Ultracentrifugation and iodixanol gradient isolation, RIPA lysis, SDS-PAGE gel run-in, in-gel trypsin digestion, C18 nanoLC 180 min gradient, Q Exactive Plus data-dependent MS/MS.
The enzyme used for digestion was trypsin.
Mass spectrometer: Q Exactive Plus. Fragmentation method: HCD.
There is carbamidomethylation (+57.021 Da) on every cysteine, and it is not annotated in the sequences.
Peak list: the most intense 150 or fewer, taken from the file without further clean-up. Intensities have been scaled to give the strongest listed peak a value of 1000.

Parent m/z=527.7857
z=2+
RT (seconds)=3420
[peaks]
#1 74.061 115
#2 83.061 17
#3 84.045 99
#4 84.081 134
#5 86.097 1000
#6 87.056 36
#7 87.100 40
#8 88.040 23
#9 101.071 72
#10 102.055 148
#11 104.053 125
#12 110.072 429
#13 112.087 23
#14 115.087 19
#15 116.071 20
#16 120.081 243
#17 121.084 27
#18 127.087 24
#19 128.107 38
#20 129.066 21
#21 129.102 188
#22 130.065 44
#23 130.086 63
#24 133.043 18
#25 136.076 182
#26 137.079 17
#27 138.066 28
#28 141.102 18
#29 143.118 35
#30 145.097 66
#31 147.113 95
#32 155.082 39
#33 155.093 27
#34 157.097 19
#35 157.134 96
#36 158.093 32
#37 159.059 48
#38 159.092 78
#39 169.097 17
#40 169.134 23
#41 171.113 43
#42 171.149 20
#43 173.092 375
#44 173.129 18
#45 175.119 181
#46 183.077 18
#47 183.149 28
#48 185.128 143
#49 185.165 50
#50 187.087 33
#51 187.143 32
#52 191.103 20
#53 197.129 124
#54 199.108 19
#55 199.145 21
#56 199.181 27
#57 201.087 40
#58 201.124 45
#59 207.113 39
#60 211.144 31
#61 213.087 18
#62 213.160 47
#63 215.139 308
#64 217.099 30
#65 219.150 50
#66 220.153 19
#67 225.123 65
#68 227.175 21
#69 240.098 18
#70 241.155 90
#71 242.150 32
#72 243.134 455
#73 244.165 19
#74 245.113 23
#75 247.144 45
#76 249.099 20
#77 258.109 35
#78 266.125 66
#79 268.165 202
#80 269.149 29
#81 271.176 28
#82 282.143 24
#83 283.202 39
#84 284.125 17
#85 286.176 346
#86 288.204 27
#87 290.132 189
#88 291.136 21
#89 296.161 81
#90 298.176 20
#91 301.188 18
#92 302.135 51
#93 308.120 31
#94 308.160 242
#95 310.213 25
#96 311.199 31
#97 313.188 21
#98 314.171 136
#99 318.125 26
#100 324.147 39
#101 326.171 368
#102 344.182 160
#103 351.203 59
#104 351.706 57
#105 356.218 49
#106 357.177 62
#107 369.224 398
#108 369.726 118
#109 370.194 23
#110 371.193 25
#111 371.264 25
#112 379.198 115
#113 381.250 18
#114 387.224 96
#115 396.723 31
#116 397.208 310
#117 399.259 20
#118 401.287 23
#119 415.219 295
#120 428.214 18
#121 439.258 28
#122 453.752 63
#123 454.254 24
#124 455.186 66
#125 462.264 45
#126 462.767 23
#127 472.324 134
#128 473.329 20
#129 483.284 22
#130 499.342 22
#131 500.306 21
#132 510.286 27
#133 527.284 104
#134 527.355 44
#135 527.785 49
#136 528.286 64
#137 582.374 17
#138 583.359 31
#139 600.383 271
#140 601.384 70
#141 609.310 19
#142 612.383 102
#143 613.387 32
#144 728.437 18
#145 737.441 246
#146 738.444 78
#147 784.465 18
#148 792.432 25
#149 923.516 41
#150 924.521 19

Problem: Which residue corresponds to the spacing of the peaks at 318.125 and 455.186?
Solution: The interval measures 137.061 and matches histidine (H), residue mass 137.059.

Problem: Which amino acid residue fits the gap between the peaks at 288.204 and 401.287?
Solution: That is a gap of 113.083, so it matches leucine or isoleucine (L/I) (residue mass 113.084).

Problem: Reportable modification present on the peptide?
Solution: Nope.

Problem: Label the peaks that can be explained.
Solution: 86.097 immonium L/I, 110.072 immonium H, 369.224 y6^2+, 600.383 y5, 737.441 y6, 290.132 a2, 175.119 y1, 472.324 y4, 104.053 immonium M, 369.726 y6^2+ isotope, 84.045 immonium Q-NH3, 159.092 immonium W, 738.444 y6 isotope, 101.071 immonium Q, 601.384 y5 isotope, 455.186 b3, 528.286 p^2+ isotope, 453.752 y7-NH3^2+, 527.785 p^2+, 462.264 y7^2+, 923.516 y7, 87.100 immonium L/I isotope, 158.093 y1-NH3, 583.359 y5-NH3, 271.176 y2-NH3, 288.204 y2, 318.125 b2, 454.254 y7-NH3^2+ isotope, 112.087 immonium R-NH3, 401.287 y3, 462.767 y7^2+ isotope, 313.188 internal QAL, 291.136 a2 isotope, 473.329 y4 isotope, 924.521 y7 isotope

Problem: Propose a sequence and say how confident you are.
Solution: MWHQALLR
Estimated probability: 99%

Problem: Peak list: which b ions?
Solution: b2 and b3.

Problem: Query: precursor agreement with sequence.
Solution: The theoretical m/z is 527.7844, which gives an error of +2.5 ppm.

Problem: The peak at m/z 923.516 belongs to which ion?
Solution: At m/z 923.516 the ion is y7, which denotes the last 7 residues (WHQALLR), charge 1+.